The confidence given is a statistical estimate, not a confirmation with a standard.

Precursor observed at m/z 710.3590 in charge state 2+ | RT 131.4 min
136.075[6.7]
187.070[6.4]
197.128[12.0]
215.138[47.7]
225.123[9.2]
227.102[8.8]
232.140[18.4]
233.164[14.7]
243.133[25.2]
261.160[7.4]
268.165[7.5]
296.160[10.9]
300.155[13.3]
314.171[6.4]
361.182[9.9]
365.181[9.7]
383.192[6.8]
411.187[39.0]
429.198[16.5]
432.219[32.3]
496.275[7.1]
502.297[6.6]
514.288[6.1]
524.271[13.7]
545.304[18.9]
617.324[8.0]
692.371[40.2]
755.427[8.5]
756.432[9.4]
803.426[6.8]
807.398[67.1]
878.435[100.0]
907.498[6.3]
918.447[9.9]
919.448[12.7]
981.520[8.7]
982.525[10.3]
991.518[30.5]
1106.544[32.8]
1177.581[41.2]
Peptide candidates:
  ELADLADFIAEGR | confident, 99%
Elemental formula: C62H98N16O22 | Theoretical neutral mass: 1418.7042 Da | Explained intensity: 80% | Bonds covered: 10 of 12 | Protein match: Galactose-1-phosphate uridylyltransferase (galT, C0CZ37) | Position in protein: 416-428
Peak labels: 187.07 -> internal AD, 215.14 -> a2, 225.12 -> b2-H2O, 232.14 -> y2, 233.16 -> internal FI-CO, 243.13 -> b2, 261.16 -> internal FI, 296.16 -> b3-H2O, 300.16 -> internal LAD, 314.17 -> b3, 361.18 -> y3, 411.19 -> b4-H2O, 429.20 -> b4, 432.22 -> y4, 524.27 -> b5-H2O, 545.30 -> y5, 692.37 -> y6, 807.40 -> y7, 878.44 -> y8, 991.52 -> y9, 1106.54 -> y10, 1177.58 -> y11

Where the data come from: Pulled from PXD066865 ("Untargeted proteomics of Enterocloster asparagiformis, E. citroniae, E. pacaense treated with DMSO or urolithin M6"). Sample details: material: cell lysate; treatment: vehicle (DMSO); time: 4 h. Enzyme: trypsin. The instrument used was Orbitrap Fusion.